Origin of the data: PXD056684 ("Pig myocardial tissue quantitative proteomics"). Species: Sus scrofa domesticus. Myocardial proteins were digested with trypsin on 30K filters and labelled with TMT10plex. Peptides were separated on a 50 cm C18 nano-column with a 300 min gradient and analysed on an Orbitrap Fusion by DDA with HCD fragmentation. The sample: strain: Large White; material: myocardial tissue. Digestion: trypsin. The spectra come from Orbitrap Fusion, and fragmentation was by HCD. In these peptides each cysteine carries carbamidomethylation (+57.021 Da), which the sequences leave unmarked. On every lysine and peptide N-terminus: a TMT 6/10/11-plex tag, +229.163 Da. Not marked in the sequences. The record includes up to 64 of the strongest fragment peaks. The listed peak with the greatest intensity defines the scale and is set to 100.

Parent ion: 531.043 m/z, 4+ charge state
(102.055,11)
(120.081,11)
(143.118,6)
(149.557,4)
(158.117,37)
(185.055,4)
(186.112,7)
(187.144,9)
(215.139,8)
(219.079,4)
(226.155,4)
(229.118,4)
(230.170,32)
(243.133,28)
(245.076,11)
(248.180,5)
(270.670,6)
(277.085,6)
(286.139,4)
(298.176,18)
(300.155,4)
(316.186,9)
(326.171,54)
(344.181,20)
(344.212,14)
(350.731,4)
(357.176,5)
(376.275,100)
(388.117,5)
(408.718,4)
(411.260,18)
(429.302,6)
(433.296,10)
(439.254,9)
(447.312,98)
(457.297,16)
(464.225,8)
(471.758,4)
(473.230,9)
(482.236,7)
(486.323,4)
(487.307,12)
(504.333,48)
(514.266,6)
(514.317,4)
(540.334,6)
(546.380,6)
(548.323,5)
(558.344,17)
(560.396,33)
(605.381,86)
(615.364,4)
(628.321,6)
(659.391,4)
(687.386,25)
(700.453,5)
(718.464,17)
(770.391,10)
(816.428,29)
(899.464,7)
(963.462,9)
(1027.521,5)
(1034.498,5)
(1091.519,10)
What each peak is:
| m/z | ion |
|---|---|
| 376.28 | y1 +K |
| 447.31 | y2 +A |
| 560.40 | y3 +I |
| 344.21 | b1 +N |
| 457.30 | b2 +L |
| 558.34 | b3 +T |
| 687.39 | b4 +E |
| 816.43 | b5 +E |
| 963.46 | b6 +M(ox) |
| 1034.50 | b7 +A |
| 1091.52 | b8 +G |
| 540.33 | b3-H2O |
| 899.46 | b6-CH4SO |
| 1027.52 | b8-CH4SO |
| 429.30 | a2 |
| 659.39 | a4 |
| 286.14 | int(GLD) |
| 326.17 | int(LTE-H2O) |
| 344.18 | int(LTE) |
| 357.18 | int(AGLD) |
| 102.06 | imm. E |
| 230.17 | cleaved tag |
Candidate sequences:
1) NLTEEM(ox)AGLDEIIAK (99%)
Elemental formula: C86[13C]8H159N19[15N]2O31S
Theoretical neutral mass: 2120.1441 Da
Bonds covered: 11 of 14
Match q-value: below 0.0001